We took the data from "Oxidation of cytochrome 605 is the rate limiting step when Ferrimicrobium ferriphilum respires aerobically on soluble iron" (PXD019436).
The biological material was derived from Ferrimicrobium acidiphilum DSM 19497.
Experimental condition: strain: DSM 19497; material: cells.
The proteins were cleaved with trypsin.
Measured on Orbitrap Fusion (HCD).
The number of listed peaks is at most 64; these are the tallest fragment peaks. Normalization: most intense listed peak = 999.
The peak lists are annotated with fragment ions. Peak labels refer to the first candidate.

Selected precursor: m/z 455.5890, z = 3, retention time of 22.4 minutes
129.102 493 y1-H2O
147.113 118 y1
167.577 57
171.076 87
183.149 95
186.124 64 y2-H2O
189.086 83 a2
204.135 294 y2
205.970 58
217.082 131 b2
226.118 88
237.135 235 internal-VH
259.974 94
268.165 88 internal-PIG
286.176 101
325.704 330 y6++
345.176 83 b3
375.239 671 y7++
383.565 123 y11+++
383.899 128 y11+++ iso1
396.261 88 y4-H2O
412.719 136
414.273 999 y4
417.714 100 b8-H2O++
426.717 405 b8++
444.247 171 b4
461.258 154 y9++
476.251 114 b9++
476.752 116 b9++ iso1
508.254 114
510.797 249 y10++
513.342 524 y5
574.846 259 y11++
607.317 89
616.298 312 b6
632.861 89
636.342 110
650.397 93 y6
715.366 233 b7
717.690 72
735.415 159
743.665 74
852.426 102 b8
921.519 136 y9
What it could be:
* TDKVGN[+0.9840]VHVPIGK - 98%
Mods: deamidation on N6; Formula: C60H101N17O19; Matched intensity: 83%; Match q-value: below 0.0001; Precursor neutral mass: 1363.745 Da; Residues the ladder does not order: T1-D2, G5-N6, P10-I11